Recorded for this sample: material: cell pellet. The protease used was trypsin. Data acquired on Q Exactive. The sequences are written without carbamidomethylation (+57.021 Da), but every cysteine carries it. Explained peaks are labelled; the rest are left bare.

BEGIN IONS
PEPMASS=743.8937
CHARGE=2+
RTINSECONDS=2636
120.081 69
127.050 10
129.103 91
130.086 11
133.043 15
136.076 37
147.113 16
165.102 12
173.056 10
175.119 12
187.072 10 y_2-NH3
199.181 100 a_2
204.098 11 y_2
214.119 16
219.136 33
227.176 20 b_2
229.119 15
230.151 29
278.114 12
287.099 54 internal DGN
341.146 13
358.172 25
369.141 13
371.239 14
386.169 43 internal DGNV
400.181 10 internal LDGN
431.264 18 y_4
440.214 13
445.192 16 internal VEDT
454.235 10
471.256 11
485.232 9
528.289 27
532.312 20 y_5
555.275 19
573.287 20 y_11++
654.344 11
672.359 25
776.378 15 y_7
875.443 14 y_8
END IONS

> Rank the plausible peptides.
ILDGNVVEDTKVNA (0.99)

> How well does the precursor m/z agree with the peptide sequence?
The computed m/z is 743.8910; the error is therefore +3.6 ppm.